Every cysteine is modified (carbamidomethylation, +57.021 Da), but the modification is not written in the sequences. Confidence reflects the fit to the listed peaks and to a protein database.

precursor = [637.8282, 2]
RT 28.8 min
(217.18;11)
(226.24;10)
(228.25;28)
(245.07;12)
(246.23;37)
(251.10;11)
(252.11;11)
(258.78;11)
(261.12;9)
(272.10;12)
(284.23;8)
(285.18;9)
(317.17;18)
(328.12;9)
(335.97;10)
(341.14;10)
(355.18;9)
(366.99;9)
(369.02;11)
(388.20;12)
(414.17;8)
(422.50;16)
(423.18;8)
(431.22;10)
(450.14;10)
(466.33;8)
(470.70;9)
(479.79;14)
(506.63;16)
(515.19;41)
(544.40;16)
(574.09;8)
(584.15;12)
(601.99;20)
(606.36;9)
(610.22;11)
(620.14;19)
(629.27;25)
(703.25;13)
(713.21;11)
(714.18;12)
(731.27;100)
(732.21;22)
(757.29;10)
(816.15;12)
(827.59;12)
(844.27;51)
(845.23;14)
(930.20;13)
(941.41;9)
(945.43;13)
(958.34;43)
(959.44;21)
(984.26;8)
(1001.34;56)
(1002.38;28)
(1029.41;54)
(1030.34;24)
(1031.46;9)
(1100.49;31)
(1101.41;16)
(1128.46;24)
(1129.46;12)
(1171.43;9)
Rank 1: RDGWSEINAVK [99%]
PTMs: none; Formula: C55H87N17O18; Theoretical neutral mass: 1273.6415 Da; Mass error: +0.3 ppm; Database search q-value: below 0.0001; Protein match: Uncharacterized ABC transporter substrate-binding lipoprotein YvrC (yvrC, O34805); Taxon: Bacillus subtilis; Observed mass: 1273.642 Da
Matched peaks: 246.23 y2, 317.17 y3, 431.22 y4, 544.40 y5, 272.10 b2, 515.19 b4, 731.27 b6, 844.27 b7, 958.34 b8, 1029.41 b9, 1128.46 b10, 414.17 y4-NH3, 584.15 b5-H2O, 713.21 b6-H2O, 941.41 b8-NH3, 703.25 a6, 1100.49 a10 or y10-H2O, 732.21 b6 isotope, 845.23 b7 isotope, 959.44 b8 isotope, 1030.34 b9 isotope, 1129.46 b10 isotope

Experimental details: Organism: Bacillus subtilis subsp. subtilis NCIB 3610 = ATCC 6051 = DSM 10. Conditions of this sample: strain: NCIB 3610; material: pellicle biofilm cells; time: 28 h. Enzyme: trypsin. Method used for fragmentation: HCD. Fragment m/z values are accurate only to about 0.5.